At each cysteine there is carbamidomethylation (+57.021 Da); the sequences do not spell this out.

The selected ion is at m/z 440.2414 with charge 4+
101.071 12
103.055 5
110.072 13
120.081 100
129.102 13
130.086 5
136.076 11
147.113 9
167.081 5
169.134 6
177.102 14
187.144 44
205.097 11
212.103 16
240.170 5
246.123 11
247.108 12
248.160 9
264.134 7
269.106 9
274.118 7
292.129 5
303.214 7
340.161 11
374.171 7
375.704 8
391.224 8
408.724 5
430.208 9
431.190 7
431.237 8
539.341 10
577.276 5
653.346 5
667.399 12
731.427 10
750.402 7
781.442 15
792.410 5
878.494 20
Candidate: QYVGFATLPNQVHRK
Assignment confidence: 0.99
Lower-ranked matches: none
Modifications: none | Theoretical neutral mass: 1756.9373 Da | Mass error: -0.5 ppm | Explained intensity: 70% | Bonds covered: 7 of 14 | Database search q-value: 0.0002 | Precursor neutral mass: 1756.936 Da | Residues whose order the peaks leave open: Q1-Y2, V3-L8, V12-H13
Peaks accounted for: y(1) (147.113), y(2) (303.214), y(4) (539.341), y(5) (667.399), y(6) (781.442), y(6)²⁺ (391.224), y(7) (878.494), b(2) (292.129), y(1)-H2O (129.102), y(1)-NH3 (130.086), y(7)-NH3²⁺ (431.237), b(2)-H2O (274.118), b(3)-NH3 (374.171), b(4)-H2O (430.208), b(4)-NH3 (431.190), b(5)-H2O (577.276), a(1) (101.071), a(2) (264.134), int GF-CO (177.102), int GF (205.097), int PN (212.103), int PNQ (340.161), imm(H) (110.072), imm(F) (120.081), imm(Y) (136.076)

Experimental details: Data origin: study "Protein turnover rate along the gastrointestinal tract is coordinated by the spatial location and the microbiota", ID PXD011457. Sample origin: Mus musculus. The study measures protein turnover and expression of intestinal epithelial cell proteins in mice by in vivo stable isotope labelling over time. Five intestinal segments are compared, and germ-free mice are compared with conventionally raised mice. Recorded for this sample: fraction: SAX fraction pH 11. Protease for the digest: trypsin. These are HCD spectra.